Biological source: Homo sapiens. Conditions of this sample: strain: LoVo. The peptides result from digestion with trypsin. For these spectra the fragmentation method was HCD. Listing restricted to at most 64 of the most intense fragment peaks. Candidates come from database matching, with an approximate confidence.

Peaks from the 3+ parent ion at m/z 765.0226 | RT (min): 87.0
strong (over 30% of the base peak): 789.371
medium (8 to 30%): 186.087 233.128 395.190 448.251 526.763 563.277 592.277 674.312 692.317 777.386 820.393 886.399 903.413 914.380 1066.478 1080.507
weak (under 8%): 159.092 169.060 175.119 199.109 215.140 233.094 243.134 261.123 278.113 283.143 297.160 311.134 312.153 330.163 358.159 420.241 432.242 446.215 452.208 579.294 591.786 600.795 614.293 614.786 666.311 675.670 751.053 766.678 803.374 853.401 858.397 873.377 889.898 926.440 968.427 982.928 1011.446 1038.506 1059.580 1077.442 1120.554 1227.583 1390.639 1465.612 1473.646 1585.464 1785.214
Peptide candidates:
1. LEDPHGK(carb)PYFYNPEDSSVR (65%)
2. (carb)-LEDPHGKPYFYNPEDSSVR (35%)
Taxon: Homo sapiens | Observed mass: 2292.046 Da
Peaks accounted for, taking the likeliest candidate: 175.119 y1 | 215.140 a2 | 233.128 internal-PY-CO | 243.134 b2 | 261.123 internal-PY | 278.113 internal-YN | 330.163 a3 | 358.159 b3 | 395.190 y7²⁺ | 448.251 y4 | 452.208 y8²⁺ | 563.277 y5 | 579.294 internal-K(carb)PYF | 592.277 b5 | 614.293 b10²⁺ | 674.312 y6-H2O | 692.317 y6 | 789.371 y7 | 803.374 b7-NH3 | 820.393 b7 | 903.413 y8 | 1066.478 y9 | 1080.507 b9 | 1227.583 b10 | 1390.639 b11 | 1473.646 y12